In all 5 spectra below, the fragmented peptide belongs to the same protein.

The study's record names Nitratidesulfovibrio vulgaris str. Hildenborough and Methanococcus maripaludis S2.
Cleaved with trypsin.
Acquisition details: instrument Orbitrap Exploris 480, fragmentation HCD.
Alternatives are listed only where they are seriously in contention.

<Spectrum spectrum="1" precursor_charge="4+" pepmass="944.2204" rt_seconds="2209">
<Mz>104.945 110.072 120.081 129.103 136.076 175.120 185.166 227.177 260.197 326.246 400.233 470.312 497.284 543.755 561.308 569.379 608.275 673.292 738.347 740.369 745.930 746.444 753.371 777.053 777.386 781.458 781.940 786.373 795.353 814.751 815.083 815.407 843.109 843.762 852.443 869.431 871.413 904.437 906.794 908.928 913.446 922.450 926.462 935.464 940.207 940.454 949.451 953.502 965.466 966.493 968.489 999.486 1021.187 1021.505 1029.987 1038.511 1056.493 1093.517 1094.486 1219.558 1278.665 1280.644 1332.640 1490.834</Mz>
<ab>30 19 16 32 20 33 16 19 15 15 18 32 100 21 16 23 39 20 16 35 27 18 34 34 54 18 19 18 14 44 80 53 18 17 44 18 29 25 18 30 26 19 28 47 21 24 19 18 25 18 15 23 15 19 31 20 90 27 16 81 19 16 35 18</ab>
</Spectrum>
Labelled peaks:
imm(H) 110.07
imm(Y) 136.08
y1 175.12
internal LI 227.18
y4 400.23
y5 497.28
b9^2 543.76
b10^2 608.28
b6 673.29
y7 740.37
b20^3 753.37
b21^3 777.05
b21^3+i 777.39
b7 786.37
b13^2 795.35
b22^3 814.75
b22^3+i 815.08
b23^3 852.44
y8 871.41
b24^3 906.79
b16^2 908.93
b8 949.45
b17^2 965.47
b26^3 968.49
b18^2 1029.99
y10 1056.49
y11 1219.56
y12 1332.64
Plausible peptides:
* TREGNDLYHEMKDAGVLEKAALIYGQMNEPPGAR - 99%

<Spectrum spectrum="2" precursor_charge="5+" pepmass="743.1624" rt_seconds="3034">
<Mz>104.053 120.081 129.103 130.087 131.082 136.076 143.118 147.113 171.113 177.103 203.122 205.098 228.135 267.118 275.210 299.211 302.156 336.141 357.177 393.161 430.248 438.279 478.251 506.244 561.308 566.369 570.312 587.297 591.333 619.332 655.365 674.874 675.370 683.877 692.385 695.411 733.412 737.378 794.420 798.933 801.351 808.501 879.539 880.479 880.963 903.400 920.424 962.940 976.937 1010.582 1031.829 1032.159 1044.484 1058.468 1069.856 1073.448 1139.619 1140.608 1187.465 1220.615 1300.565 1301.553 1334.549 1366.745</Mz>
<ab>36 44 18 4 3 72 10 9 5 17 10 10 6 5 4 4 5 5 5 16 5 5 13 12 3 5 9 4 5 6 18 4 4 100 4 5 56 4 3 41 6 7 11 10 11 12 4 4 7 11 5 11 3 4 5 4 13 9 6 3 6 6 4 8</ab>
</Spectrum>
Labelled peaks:
imm(M) 104.05
imm(F) 120.08
y1-H2O 129.10
y1-NH3 130.09
imm(Y) 136.08
internal GI-CO 143.12
y1 147.11
internal GI 171.11
a2 177.10
b2 205.10
internal LN 228.14
y2 275.21
internal MGI 302.16
b3 336.14
internal GGIE 357.18
b4 393.16
y3 438.28
a5 478.25
b5 506.24
y9-H2O^2 561.31
y4 566.37
y9^2 570.31
a6 591.33
b6 619.33
y11^2 655.37
y12-H2O^2 674.87
y12-NH3^2 675.37
y12^2 683.88
y5 695.41
y13^2 733.41
y14^2 798.93
y6 808.50
y7 879.54
b17^2 903.40
b18^2 976.94
y8 1010.58
y27^3 1031.83
y27^3+i 1032.16
b19^2 1058.47
y9 1139.62
y12 1366.75
Plausible peptides:
* GFMGILNGDYDHLAEGDFYMVGGIEMALEKYKK - 99%

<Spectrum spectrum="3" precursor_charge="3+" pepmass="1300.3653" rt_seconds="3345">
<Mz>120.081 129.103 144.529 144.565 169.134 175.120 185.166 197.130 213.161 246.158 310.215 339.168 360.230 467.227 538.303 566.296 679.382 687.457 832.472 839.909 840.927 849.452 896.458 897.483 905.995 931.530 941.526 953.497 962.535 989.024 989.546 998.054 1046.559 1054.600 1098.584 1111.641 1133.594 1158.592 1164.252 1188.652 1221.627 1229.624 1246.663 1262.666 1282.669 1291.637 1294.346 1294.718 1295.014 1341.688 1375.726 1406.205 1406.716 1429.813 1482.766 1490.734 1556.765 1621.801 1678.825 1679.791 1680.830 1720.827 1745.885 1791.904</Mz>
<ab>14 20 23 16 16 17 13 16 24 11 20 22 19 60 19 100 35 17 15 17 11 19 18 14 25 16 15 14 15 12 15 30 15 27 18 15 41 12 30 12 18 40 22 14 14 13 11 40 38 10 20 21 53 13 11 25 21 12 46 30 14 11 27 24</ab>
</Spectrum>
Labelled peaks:
y1 175.12
internal VL-CO 185.17
internal VL 213.16
y2 246.16
b3 339.17
b4 467.23
a5 538.30
b5 566.30
b6 679.38
y6 687.46
y15^2 839.91
b14-NH3^2 840.93
b14^2 849.45
y16^2 896.46
b15-NH3^2 897.48
b15^2 906.00
y8 931.53
b16^2 962.54
b17-NH3^2 989.55
b17^2 998.05
y9 1046.56
b18^2 1054.60
b9 1098.58
y10 1133.59
y11-NH3 1229.62
y11 1246.66
b22^2 1262.67
prec-H2O^3 1294.35
y12 1375.73
y26^2 1482.77
y13 1490.73
y14 1621.80
y15 1678.83
y16 1791.90
Plausible peptides:
* (-17.03)-QVQQVLQKYKDLQDIIAILGMDELSDEDKLTVAR - 99%

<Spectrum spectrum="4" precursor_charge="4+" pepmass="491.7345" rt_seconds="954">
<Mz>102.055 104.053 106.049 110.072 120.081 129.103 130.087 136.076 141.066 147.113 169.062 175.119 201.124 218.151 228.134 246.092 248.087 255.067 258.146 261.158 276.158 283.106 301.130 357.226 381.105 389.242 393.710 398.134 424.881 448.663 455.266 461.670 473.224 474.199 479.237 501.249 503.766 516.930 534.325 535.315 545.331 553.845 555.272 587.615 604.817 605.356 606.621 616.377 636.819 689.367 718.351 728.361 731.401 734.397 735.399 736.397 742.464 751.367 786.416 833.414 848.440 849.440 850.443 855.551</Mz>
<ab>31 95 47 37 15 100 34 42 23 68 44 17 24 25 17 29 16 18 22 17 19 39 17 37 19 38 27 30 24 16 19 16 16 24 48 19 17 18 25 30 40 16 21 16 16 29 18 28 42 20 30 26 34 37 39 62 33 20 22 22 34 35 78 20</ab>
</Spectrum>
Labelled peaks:
a1 102.06
imm(M) 104.05
imm(H) 110.07
y1-H2O 129.10
y1-NH3 130.09
imm(Y) 136.08
y1 147.11
b2-H2O 169.06
internal AGV 228.13
y2-H2O 258.15
y2 276.16
b3-H2O 283.11
internal YH 301.13
y3 389.24
b4-H2O 398.13
y11^3 424.88
y12^3 479.24
y9^2 503.77
y13^3 516.93
y5 545.33
y14^3 555.27
y11-CH4SO^2 604.82
y6 616.38
y11^2 636.82
y12^2 718.35
y7 731.40
Plausible peptides:
* EGNDLYHEM(+15.99)KDAGVLEK - 99%

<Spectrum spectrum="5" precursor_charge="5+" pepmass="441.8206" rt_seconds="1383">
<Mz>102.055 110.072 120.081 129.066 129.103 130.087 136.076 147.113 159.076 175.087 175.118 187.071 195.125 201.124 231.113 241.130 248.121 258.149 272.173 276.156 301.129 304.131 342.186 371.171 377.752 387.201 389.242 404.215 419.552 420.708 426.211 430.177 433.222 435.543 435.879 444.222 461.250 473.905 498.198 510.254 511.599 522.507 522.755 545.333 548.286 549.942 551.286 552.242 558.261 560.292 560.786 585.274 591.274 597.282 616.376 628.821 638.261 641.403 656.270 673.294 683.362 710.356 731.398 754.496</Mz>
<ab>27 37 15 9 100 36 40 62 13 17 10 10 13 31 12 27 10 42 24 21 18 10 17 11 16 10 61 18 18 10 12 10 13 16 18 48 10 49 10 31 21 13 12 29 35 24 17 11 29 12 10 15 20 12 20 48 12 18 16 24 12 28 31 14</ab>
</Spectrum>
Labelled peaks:
imm(E) 102.06
imm(H) 110.07
internal AG 129.07
y1-H2O 129.10
y1-NH3 130.09
imm(Y) 136.08
y1 147.11
internal EG-CO 159.08
internal EG 187.07
y3^2 195.13
b2-NH3 241.13
y2-H2O 258.15
y2 276.16
internal YH 301.13
b3 387.20
y3 389.24
y11^3 419.55
b4-H2O 426.21
internal YHE 430.18
b4 444.22
y12^3 473.91
y13^3 511.60
y5 545.33
y14^3 549.94
y10-H2O^2 551.29
b5 558.26
y10^2 560.29
y6 616.38
y11^2 628.82
b6-NH3 656.27
b6 673.29
y12^2 710.36
y7 731.40
Plausible peptides:
* TREGNDLYHEMKDAGVLEK - 99%

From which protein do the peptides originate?
ATP synthase subunit beta (atpD, Q72E04, Nitratidesulfovibrio vulgaris).

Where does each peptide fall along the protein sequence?
TREGNDLYHEMKDAGVLEK (190-208), TREGNDLYHEMKDAGVLEKAALIYGQMNEPPGAR (190-223), EGNDLYHEMKDAGVLEK (192-208), QVQQVLQKYKDLQDIIAILGMDELSDEDKLTVAR (367-400), GFMGILNGDYDHLAEGDFYMVGGIEMALEKYKK (434-466).

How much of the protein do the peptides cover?
The coverage comes to 101 of 470 residues, or 21%.